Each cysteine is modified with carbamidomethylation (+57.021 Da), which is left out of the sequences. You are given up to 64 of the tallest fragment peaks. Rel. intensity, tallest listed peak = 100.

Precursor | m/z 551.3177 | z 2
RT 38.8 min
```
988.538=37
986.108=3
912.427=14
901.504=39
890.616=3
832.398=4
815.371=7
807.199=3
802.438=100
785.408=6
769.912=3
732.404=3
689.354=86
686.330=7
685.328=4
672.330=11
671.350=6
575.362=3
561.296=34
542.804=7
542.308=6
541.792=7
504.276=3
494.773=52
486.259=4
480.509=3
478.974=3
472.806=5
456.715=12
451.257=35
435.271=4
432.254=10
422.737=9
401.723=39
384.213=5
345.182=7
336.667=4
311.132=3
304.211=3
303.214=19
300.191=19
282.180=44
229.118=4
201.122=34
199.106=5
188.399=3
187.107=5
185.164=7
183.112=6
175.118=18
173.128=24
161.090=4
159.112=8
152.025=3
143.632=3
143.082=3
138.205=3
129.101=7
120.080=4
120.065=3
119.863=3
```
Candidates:
* LSVLQEEKR [70%]
* ISVLQEEKR [30%]
The I/L forms fit the peaks equally well.
Neutral mass: 1100.621 Da
Marked peaks (top candidate): 159.112 -> int. SV-CO | 173.128 -> a(2) | 175.118 -> y(1) | 183.112 -> b(2)-H2O | 187.107 -> int. SV | 201.122 -> b(2) | 282.180 -> b(3)-H2O | 300.191 -> b(3) | 303.214 -> y(2) | 336.667 -> y(5)-NH3²⁺ | 345.182 -> y(5)²⁺ | 401.723 -> y(6)²⁺ | 432.254 -> y(3) | 451.257 -> y(7)²⁺ | 486.259 -> y(8)-NH3²⁺ | 494.773 -> y(8)²⁺ | 542.308 -> prec-H2O²⁺ | 542.804 -> prec-NH3²⁺ | 561.296 -> y(4) | 671.350 -> y(5)-H2O | 672.330 -> y(5)-NH3 | 689.354 -> y(5) | 785.408 -> y(6)-NH3 | 802.438 -> y(6) | 901.504 -> y(7) | 988.538 -> y(8)

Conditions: In terms of species, the sample is from Homo sapiens. The protease here was trypsin. Fragmentation: HCD.